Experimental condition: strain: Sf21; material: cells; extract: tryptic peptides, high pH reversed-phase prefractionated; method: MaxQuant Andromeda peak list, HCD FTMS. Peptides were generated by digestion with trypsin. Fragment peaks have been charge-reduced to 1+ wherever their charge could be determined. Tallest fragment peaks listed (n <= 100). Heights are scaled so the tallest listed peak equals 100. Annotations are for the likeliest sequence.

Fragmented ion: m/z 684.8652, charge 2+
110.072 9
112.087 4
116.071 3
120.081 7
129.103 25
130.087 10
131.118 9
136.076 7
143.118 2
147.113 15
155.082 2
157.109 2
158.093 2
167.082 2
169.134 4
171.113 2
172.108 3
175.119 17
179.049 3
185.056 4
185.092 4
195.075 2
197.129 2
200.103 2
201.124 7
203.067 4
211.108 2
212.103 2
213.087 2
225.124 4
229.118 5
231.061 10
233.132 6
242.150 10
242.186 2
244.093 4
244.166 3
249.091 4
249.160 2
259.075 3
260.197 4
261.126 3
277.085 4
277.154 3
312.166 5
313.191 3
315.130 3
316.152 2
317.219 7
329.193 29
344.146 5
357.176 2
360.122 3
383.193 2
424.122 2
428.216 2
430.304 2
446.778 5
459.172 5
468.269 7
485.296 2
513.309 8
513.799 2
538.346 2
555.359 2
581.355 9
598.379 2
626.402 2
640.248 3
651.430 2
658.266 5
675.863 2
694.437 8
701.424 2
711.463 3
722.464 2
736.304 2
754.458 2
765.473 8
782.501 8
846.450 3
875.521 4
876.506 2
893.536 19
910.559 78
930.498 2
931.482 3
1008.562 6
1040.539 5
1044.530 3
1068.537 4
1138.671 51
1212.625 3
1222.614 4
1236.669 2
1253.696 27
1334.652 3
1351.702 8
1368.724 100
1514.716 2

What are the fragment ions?
175.12,y1+ +R
329.19,y3+ +PG
485.30,y4+ +R
598.38,y5+ +L
711.46,y6+ +L
782.50,y7+ +A
910.56,y8+ +Q
1138.67,y10+ +LD
1253.70,y11+ +D
231.06,b2+ +DD
344.15,b3+ +L
459.17,b4+ +D
658.27,b6+ +QA
1040.54,b9+ +LLR
157.11,y1-H2O+
158.09,y1-NH3+
312.17,y3-NH3+
468.27,y4-NH3+
581.36,y5-NH3+
694.44,y6-NH3+
765.47,y7-NH3+
893.54,y8-NH3+
1008.56,y9-NH3+
1236.67,y11-NH3+
203.07,a2+
316.15,a3+
675.86,precursor-H2O++
1368.72,precursor+
155.08,int PG
172.11,int QA-CO
200.10,int QA
201.12,int DL-CO
229.12,int DL
244.09,int DQ
315.13,int DQA
357.18,int LDQ
428.22,int LDQA
112.09,imm. R-NH3

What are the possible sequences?
DDLDQALLRPGR, 0.99

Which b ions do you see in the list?
b2, b3, b4, b6 and b9.